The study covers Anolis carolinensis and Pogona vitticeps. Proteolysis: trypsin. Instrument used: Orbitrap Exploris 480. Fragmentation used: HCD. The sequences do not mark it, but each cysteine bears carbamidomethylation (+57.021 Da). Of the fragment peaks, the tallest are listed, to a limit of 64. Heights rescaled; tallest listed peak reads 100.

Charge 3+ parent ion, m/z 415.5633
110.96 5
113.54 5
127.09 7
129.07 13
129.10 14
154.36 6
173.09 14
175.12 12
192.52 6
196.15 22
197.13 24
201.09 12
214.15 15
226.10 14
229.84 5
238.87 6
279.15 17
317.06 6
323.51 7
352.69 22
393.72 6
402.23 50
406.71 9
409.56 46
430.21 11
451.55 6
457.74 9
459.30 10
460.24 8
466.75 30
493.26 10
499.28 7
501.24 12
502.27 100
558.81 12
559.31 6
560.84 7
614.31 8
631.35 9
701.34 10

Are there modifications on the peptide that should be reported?
Modifications to report: none.

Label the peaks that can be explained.
175.12	y1
352.69	y6++
402.23	y7++
466.75	y8++
502.27	y9++
558.81	y10++
499.28	y4-NH3
393.72	y7-NH3++
457.74	y8-H2O++
493.26	y9-H2O++
214.15	a2
409.56	prec-H2O+++
173.09	internal-AE-CO
201.09	internal-AE

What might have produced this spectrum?
QLAEVSTQRGR
ID confidence: high

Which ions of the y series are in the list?
y1, y6, y7, y8, y9 and y10.